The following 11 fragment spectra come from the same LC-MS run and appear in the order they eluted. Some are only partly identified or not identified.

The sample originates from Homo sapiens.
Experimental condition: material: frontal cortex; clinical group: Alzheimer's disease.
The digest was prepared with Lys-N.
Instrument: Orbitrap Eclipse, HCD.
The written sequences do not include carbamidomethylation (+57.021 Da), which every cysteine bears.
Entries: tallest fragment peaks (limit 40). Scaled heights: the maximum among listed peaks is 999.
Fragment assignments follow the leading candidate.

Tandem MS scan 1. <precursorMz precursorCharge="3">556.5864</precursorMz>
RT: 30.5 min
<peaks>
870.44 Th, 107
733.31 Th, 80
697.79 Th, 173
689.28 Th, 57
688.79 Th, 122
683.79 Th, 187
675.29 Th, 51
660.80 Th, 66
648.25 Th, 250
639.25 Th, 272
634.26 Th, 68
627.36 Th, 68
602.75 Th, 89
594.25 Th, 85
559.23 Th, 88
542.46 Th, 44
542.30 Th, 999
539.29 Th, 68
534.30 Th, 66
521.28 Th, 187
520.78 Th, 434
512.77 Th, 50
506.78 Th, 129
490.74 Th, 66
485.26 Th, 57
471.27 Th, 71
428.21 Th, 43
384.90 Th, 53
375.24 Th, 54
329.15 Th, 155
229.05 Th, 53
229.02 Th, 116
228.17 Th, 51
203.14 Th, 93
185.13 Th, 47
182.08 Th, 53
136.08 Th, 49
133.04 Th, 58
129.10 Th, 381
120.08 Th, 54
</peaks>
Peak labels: 203.14: y2, 648.25: b11 2+, 697.79: b12 2+, 733.31: b13 2+, 185.13: y2-H2O, 639.25: b11-H2O 2+, 688.79: b12-H2O 2+, 689.28: b12-NH3 2+, 133.04: C(cam) immonium
Suggested sequence: KRQDDCTGSCSVALA, tentative, 60%

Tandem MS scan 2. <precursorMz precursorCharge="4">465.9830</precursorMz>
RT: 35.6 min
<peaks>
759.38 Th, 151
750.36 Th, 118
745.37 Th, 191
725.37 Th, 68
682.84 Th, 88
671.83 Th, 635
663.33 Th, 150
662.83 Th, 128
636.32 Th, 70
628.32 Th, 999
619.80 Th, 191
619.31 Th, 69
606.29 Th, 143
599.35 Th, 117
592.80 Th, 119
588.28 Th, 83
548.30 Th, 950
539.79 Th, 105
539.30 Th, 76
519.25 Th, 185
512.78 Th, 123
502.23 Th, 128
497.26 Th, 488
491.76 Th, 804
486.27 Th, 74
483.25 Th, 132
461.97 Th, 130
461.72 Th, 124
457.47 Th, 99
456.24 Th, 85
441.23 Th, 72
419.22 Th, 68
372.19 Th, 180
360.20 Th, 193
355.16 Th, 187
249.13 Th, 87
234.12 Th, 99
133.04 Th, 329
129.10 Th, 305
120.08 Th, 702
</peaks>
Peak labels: 360.20: y3, 497.26: y4, 249.13: y4 2+, 725.37: y6, 491.76: y8 2+, 548.30: y9 2+, 628.32: y10 2+, 419.22: y10 3+, 671.83: y11 2+, 745.37: y12 2+, 372.19: b3, 519.25: b4, 606.29: b5, 682.84: b11 2+, 483.25: y8-NH3 2+, 539.30: y9-H2O 2+, 539.79: y9-NH3 2+, 619.31: y10-H2O 2+, 619.80: y10-NH3 2+, 662.83: y11-H2O 2+, 663.33: y11-NH3 2+, 355.16: b3-NH3, 502.23: b4-NH3, 588.28: b5-H2O, 461.72: p-NH3 4+, 486.27: int(TRLD), 120.08: F immonium, 133.04: C(cam) immonium, 461.97: p-NH3 4+ iso1
Suggested sequence: KENFSCLTRLDHNRA, confident, 99%

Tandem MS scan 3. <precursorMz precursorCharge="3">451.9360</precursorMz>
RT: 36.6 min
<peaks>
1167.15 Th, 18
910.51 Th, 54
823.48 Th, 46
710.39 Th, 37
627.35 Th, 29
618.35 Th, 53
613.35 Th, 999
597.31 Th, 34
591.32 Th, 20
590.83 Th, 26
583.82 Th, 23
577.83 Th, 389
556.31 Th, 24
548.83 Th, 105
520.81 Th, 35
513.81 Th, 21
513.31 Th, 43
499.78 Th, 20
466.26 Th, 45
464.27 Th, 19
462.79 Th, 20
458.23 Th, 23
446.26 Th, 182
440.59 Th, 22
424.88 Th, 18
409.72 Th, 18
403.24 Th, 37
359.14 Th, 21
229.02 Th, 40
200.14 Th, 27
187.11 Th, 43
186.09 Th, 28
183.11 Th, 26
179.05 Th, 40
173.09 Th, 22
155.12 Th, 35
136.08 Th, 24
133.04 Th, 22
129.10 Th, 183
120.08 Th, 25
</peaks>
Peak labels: 458.23: y4, 464.27: y8 2+, 520.81: y9 2+, 577.83: y10 2+, 613.35: y11 2+, 200.14: b2, 597.31: y5-NH3, 710.39: y6-NH3, 823.48: y7-NH3, 910.51: y8-NH3, 183.11: b2-NH3, 446.26: p-NH3 3+, 186.09: int(AN)
Suggested sequence: KANLSLLRRPGE, fairly confident, 90%

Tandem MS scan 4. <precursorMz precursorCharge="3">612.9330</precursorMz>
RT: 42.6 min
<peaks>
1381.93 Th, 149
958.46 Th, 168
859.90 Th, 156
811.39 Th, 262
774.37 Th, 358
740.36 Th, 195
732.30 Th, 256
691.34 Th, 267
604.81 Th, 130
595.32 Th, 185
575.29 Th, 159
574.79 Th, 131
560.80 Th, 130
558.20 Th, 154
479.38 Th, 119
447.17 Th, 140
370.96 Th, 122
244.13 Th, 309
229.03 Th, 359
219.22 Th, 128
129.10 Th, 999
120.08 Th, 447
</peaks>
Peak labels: 447.17: y4, 732.30: y7, 740.36: b7, 811.39: b8, 958.46: b9, 558.20: y5-H2O, 120.08: F immonium
Suggested sequence: KAPQEADAFM(+15.99)GVESGHM(+15.99), fairly confident, 90%

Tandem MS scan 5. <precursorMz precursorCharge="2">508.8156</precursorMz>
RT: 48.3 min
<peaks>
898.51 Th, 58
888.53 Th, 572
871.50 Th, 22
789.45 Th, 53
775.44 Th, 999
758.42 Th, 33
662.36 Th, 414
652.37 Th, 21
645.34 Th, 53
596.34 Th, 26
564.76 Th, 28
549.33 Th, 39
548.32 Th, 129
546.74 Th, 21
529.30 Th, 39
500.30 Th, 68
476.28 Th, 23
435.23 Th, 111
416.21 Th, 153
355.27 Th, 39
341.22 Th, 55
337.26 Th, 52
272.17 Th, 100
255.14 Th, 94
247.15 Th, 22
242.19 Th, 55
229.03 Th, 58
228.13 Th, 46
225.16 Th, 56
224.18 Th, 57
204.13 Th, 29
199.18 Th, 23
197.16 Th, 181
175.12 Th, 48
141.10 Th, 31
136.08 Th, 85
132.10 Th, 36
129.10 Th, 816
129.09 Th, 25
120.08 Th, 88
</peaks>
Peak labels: 175.12: y1, 272.17: y2, 435.23: y3, 548.32: y4, 662.36: y5, 775.44: y6, 888.53: y7, 242.19: b2, 355.27: b3, 255.14: y2-NH3, 645.34: y5-NH3, 758.42: y6-NH3, 871.50: y7-NH3, 224.18: b2-H2O, 225.16: b2-NH3, 337.26: b3-H2O, 500.30: p-NH3 2+, 228.13: int(LN), 341.22: int(LLN), 136.08: Y immonium
Suggested sequence: KLLNLYPR, confident, 99%

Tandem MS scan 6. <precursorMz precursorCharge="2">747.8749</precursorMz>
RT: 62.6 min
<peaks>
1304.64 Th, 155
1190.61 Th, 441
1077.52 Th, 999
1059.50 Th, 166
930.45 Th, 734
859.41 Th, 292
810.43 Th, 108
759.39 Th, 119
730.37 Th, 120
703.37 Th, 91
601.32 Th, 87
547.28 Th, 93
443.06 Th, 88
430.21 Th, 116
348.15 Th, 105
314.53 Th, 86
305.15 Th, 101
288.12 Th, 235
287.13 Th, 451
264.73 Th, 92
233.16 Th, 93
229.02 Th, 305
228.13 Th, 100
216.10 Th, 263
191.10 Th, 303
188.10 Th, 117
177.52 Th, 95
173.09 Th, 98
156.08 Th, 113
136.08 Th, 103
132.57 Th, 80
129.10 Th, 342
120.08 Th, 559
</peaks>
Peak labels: 191.10: y2, 305.15: y3, 601.32: b6, 730.37: b7, 859.41: b8, 430.21: b8 2+, 930.45: b9, 1077.52: b10, 1190.61: b11, 1304.64: b12, 173.09: y2-H2O, 287.13: y3-H2O, 288.12: y3-NH3, 547.28: y5-H2O, 1059.50: b10-H2O, 188.10: int(NT-CO), 216.10: int(NT), 228.13: int(IN), 348.15: int(EAF), 120.08: F immonium
Suggested sequence: KTASNVEEAFINTA, confident, 99%

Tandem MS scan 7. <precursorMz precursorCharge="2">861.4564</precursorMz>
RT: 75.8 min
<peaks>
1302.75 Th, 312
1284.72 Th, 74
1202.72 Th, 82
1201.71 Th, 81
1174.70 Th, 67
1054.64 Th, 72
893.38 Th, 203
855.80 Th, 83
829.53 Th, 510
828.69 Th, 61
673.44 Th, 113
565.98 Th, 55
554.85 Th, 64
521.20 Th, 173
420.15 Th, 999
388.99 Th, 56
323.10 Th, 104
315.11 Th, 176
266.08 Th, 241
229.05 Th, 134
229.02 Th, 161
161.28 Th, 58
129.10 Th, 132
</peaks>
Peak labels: 266.08: y2, 323.10: y3, 420.15: y4, 521.20: y5, 893.38: y9, 673.44: b6, 829.53: b8, 1054.64: b11, 1201.71: b12, 1302.75: b13, 315.11: int(PGC), 1202.72: b12 iso1
Suggested sequence: KKGVLFGVPGAFTPGCS, fairly confident, 90%

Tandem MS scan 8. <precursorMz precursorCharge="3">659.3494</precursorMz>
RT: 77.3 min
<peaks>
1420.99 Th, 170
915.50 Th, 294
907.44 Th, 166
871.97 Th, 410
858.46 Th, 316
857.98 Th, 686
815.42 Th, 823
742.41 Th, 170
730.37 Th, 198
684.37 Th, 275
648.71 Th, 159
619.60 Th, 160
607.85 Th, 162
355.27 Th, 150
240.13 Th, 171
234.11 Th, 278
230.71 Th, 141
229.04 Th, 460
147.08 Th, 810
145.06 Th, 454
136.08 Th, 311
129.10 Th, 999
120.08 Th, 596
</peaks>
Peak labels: 147.08: y2, 234.11: y3, 684.37: b6, 730.37: b13 2+, 815.42: b15 2+, 871.97: b16 2+, 915.50: b17 2+, 240.13: b2-NH3, 120.08: b2-H2O 2+, 145.06: int(SG)
Suggested sequence: KQVAEQFLNMRGGLGLSGA, fairly confident, 90%

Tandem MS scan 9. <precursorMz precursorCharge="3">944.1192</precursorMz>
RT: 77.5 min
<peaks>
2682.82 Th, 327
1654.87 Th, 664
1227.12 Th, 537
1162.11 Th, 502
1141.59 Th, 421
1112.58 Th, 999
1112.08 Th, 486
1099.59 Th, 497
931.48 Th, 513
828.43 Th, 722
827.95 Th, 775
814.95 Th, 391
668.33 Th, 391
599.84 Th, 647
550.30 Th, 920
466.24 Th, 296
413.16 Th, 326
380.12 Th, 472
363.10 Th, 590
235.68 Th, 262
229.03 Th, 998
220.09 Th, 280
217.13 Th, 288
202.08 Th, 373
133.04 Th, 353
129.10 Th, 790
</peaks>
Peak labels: 220.09: y2, 380.12: y3, 550.30: b9 2+, 599.84: b10 2+, 1654.87: b15, 827.95: b15 2+, 1112.08: b21 2+, 202.08: y2-H2O, 363.10: y3-NH3, 413.16: int(PAED), 133.04: C(cam) immonium, 1112.58: b21 2+ iso1
Suggested sequence: KTLRCPVMLVVGDNAPAEDGVVECNS, tentative, 60%

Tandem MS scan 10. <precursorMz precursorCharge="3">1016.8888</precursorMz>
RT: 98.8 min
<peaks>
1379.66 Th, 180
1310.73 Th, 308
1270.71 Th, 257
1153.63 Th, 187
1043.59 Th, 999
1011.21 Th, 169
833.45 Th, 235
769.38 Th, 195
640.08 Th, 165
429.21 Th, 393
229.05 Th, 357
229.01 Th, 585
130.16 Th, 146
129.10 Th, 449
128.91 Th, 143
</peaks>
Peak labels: 833.45: y7, 1043.59: y9, 1270.71: y11, 1310.73: y23 2+, 429.21: b4, 769.38: b14 2+, 1153.63: y20-NH3 2+, 1011.21: p-NH3 3+
Suggested sequence: KANDPSLQEVNLNNIKNIPIPTLREFA, tentative, 60%

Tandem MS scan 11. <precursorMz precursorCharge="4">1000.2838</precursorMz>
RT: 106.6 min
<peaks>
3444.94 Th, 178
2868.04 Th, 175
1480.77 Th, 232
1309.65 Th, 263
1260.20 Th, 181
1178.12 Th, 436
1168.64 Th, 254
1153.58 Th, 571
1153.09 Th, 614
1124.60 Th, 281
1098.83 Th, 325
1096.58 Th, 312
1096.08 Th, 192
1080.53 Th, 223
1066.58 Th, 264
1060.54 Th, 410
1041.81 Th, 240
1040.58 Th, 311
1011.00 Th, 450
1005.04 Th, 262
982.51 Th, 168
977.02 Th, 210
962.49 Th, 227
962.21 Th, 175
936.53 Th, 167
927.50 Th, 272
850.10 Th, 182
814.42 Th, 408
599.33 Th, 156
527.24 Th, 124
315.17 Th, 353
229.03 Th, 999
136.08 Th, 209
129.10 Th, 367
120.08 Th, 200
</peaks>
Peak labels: 315.17: y3, 599.33: y5, 814.42: y7, 927.50: y8, 1040.58: y9, 1168.64: y10, 1011.00: b18 2+, 1060.54: b19 2+, 1096.08: b20 2+, 1153.09: b22 2+, 1309.65: b25 2+, 1096.58: b20 2+ iso1
Suggested sequence: KVIVVWVGTNNHENTAEEVAGGIEAIVQLINTRQPQA, fairly confident, 90%